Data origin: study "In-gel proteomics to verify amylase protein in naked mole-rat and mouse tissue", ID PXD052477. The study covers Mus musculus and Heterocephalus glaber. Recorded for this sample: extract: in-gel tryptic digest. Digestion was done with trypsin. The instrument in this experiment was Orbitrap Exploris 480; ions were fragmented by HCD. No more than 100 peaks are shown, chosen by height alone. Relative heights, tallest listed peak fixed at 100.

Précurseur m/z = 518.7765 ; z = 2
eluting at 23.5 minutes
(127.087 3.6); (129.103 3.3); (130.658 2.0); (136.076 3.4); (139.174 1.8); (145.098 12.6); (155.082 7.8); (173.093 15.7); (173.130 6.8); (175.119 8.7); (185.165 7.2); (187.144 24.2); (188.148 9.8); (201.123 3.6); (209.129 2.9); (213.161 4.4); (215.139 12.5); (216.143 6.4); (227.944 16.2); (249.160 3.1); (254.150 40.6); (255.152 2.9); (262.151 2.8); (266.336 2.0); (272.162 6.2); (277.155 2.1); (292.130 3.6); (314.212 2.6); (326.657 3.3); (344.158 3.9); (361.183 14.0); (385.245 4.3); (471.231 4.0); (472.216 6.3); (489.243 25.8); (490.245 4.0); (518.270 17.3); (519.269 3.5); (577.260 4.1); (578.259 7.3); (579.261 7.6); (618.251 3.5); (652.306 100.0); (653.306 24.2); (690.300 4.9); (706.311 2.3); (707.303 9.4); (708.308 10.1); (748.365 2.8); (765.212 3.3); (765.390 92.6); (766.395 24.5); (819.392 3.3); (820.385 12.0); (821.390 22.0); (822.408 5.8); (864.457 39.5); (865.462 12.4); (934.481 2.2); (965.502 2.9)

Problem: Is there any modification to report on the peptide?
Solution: No, there is none to report.

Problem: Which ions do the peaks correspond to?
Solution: 175.119 y1, 361.183 y3, 489.243 y4, 652.306 y5, 326.657 y5(2+), 765.390 y6, 864.457 y7, 965.502 y8, 173.093 b2, 272.162 b3, 385.245 b4, 344.158 y3-17, 471.231 y4-18, 472.216 y4-17, 748.365 y6-17, 155.082 b2-18, 254.150 b3-18, 145.098 a2, 173.130 int(TV-28), 185.165 int(VL-28), 201.123 int(TV), 213.161 int(VL), 249.160 int(LY-28), 277.155 int(LY), 292.130 int(YQ), 136.076 immonium Y, 255.152 b3-18 13C, 490.245 y4 13C, 653.306 y5 13C, 766.395 y6 13C, 865.462 y7 13C

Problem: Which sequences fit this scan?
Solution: ATVLYQGER
Match confidence: 0.99